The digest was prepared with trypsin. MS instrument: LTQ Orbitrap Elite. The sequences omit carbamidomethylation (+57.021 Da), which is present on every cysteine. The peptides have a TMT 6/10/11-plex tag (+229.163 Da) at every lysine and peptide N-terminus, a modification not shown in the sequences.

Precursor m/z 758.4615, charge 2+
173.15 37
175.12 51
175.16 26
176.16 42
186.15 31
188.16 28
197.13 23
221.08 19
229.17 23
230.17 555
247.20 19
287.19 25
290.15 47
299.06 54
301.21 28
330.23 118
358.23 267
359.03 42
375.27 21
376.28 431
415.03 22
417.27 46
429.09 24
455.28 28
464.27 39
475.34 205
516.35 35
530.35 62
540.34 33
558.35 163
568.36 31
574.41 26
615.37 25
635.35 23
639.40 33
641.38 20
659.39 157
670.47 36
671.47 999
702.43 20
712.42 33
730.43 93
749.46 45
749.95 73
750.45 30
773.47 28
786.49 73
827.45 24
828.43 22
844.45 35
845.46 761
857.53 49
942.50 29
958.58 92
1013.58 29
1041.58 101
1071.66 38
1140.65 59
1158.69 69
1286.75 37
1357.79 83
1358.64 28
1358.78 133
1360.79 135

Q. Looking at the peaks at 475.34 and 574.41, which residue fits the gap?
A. A difference of 99.07 is observed; it matches valine (V), residue mass 99.07.

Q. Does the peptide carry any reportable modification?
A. No, none to report.

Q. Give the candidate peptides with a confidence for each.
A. QSLTADPVVK, 0.99

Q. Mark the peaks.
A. 197.13 int PV, 230.17 tag ion, 330.23 a1, 358.23 b1, 376.28 y1, 417.27 a2, 475.34 y2, 530.35 a3, 540.34 b3-H2O, 558.35 b3, 574.41 y3, 641.38 b4-H2O, 659.39 b4, 671.47 y4, 702.43 a5, 712.42 b5-H2O, 730.43 b5, 749.46 p-H2O++, 749.95 p-NH3++, 786.49 y5, 827.45 b6-H2O, 828.43 b6-NH3, 845.46 b6, 857.53 y6, 942.50 b7, 958.58 y7, 1013.58 a8, 1041.58 b8, 1071.66 y8, 1140.65 b9, 1158.69 y9